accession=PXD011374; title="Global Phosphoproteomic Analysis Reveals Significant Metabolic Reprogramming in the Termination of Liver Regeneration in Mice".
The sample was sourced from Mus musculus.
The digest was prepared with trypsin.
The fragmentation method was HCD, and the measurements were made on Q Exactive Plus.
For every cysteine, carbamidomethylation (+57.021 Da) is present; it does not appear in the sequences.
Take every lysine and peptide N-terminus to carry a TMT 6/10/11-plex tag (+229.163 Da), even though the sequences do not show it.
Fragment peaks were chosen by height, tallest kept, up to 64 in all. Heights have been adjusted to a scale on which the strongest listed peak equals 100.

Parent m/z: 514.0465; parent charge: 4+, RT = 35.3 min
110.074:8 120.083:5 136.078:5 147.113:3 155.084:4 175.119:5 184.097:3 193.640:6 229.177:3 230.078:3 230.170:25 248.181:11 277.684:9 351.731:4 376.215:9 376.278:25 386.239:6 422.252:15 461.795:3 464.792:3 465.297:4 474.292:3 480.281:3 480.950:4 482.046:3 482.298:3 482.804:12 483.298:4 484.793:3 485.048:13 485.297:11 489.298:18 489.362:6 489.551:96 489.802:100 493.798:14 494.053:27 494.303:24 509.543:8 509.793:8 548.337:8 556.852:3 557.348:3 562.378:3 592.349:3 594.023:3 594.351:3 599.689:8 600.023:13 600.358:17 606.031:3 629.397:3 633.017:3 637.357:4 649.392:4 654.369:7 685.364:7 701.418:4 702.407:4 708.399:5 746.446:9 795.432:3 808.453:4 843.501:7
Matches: {"RVS[+79.9663]GSGKPPCLK": "75%", "RVSGS[+79.9663]GKPPCLK": "20%"}
These differ only in where the modification sits.
From protein: Mitochondrial tumor suppressor 1 (Mtus1, F6Q593); Taxon: Mus musculus
Peak annotations, taking the likeliest candidate: 376.278: y1 +K, 489.362: y2 +L, 649.392: y3 +C, 746.446: y4 +P, 843.501: y5 +P, 422.252: y5++, 629.397: y7++ +GK, 701.418: y9++ +GS, 193.640: b1++ +R, 654.369: b8++, 277.684: b3-H3PO4++, 556.852: b7-H3PO4++, 489.551: p-H3PO4++++, 509.543: p-H2O++++, 509.793: p-NH3++++, 230.170: cleaved tag, 489.802: p-H3PO4++++ M+1